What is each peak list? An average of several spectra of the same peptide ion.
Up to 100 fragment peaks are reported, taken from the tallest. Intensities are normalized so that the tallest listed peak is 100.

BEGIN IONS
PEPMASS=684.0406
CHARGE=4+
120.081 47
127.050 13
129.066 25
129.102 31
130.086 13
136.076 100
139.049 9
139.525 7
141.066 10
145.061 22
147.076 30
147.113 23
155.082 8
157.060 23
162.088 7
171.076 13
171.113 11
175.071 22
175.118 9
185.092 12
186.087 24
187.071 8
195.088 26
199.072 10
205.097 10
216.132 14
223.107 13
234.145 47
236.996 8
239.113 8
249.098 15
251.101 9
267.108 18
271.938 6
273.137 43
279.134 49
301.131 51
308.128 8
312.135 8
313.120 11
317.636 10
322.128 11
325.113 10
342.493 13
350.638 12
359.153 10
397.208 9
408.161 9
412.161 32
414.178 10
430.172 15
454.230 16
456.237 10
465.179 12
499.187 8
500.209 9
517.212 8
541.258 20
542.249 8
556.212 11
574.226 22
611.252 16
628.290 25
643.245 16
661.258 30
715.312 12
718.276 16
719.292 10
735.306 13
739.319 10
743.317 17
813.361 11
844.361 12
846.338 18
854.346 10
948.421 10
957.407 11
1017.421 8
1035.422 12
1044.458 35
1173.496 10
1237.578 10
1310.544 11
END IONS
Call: HYESGSGQTSGFGQHESGSGQSSGYSK
Posterior probability: 0.99
Chemical formula: C112H161N35O46; Intensity explained: 67%; Protein match: Hornerin (HRNR, Q86YZ3); Location: 337-363; Order not shown by the fragments: H1-Y2, T9-Q14, S17-S19, G20-Q21
Fragment assignments:
120.081  immonium F
127.050  internal SG-H2O
129.102  y1-H2O
130.086  y1-NH3
136.076  immonium Y
145.061  internal SG
147.076  internal SS-CO
147.113  y1
157.060  internal SS-H2O
175.071  internal SS
186.087  internal GQ
205.097  internal GF
216.132  y2-H2O
223.107  internal YS-CO
234.145  y2
239.113  internal HE-CO
249.098  internal HE-H2O
251.101  internal YS
267.108  internal HE
273.137  a2
301.131  b2
308.128  internal SGY
322.128  b6-H2O^2
350.638  b7-H2O^2
397.208  y3
412.161  b3-H2O
430.172  b3
454.230  y4
499.187  b4-H2O
517.212  b4
541.258  y5
556.212  b5-H2O
574.226  b5
628.290  y6
643.245  b6-H2O
661.258  b6
718.276  b7
719.292  b7 13C
739.319  y7-NH3
813.361  y8
846.338  b8
1044.458  y11
1173.496  y12
1310.544  y13

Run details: The material is from Homo sapiens. Ions fragmented via HCD.